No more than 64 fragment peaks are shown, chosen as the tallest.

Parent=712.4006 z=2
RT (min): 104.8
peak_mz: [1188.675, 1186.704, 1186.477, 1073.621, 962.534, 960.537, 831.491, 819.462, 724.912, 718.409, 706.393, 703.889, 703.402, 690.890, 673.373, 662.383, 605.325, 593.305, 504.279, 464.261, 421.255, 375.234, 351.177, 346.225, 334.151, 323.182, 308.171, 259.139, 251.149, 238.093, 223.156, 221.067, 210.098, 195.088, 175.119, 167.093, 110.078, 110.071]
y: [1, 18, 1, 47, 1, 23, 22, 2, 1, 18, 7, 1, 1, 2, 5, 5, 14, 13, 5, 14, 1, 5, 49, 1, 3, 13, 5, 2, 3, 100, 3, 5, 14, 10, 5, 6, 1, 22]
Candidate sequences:
1) (carb)-GHILELLTEVTR (99%)
Formula: C62H106N18O20
Mass error: +2.5 ppm
Backbone bonds with an ion: 10 of 11
Taxon: Homo sapiens
Assignments:
* 110.071 = imm. H
* 175.119 = y1
* 210.098 = a2
* 223.156 = internal HI-CO
* 238.093 = b2
* 251.149 = internal HI
* 259.139 = y2-NH3
* 323.182 = a3
* 351.177 = b3
* 375.234 = y3
* 464.261 = b4
* 504.279 = y4
* 593.305 = b5
* 605.325 = y5
* 662.383 = y11²⁺
* 703.402 = precursor-H2O²⁺
* 703.889 = precursor-NH3²⁺
* 706.393 = b6
* 718.409 = y6
* 819.462 = b7
* 831.491 = y7
* 960.537 = y8
* 1073.621 = y9
* 1186.704 = y10

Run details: Sample from Homo sapiens. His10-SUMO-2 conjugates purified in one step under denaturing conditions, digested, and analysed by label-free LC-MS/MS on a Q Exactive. The peptides result from digestion with trypsin. MS2 fragmentation method: HCD.